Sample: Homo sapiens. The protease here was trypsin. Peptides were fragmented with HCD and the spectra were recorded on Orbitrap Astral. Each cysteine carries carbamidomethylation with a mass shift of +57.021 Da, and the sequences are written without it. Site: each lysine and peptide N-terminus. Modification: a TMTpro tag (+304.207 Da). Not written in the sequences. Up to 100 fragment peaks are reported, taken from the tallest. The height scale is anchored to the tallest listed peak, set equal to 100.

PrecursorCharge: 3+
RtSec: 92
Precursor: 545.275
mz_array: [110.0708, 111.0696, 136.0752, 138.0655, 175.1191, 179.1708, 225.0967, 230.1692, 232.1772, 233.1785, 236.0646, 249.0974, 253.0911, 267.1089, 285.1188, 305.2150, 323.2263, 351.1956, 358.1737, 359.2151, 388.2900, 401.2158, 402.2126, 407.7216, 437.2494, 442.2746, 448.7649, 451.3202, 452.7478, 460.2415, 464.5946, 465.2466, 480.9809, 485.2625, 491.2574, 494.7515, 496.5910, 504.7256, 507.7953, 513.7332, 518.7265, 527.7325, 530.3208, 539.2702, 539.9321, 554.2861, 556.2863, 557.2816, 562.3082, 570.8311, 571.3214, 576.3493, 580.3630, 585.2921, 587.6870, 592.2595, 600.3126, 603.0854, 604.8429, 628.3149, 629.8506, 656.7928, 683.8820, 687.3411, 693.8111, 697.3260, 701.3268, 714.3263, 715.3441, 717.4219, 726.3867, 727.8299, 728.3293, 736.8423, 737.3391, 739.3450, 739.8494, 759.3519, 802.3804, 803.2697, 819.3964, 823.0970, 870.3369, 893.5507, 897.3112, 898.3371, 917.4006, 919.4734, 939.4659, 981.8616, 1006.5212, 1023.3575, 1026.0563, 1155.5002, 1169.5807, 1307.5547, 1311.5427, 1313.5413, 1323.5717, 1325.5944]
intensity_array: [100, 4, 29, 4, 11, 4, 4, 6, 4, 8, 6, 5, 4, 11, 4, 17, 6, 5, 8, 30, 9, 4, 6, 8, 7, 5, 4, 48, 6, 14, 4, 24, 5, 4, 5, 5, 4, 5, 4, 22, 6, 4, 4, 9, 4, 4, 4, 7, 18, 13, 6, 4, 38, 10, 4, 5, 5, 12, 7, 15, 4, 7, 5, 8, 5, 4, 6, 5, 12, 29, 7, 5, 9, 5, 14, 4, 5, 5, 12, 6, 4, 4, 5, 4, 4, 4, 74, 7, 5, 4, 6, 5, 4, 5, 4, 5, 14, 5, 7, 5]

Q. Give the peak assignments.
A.
- imm(H), 110.0708
- b5+, 917.4006
- y1+, 451.3202
- y2+, 580.3630
- y3++, 359.2151
- y3+, 717.4219
- imm(Y), 136.0752
- b1+, 465.2466
- intact tag, 305.2150
- b2+, 628.3149
- y5++, 460.2415
- b4+, 802.3804
- b3+, 715.3441
- internal HE, 267.1089
- y7++, 585.2921
- prec-H2O+++, 539.2702
- a3+, 687.3411
- y4-H2O++, 407.7216
- y5+, 919.4734
- a1+, 437.2494
- b6-H2O++, 518.7265
- y6+, 1006.5212
- a2+, 600.3126
- b7++, 592.2595
- y6-H2O++, 494.7515
- internal HE-H2O, 249.0974
- b6++, 527.7325
- y7+, 1169.5807
- internal DH, 253.0911
- b3-H2O+, 697.3260
- internal DH-CO, 225.0967

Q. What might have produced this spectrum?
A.
1. CYSSDHEK (0.99)

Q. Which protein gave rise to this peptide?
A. Glutathione S-transferase Mu 3 (GSTM3, P21266), residues 119 to 126.

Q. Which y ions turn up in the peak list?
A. y1, y2, y3, y5, y6 and y7.

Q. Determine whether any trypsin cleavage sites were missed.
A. Missed cleavages: none.

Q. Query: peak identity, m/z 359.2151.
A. Peak m/z 359.2151 -> y3++: the last 3 residues (HEK), charge 2+.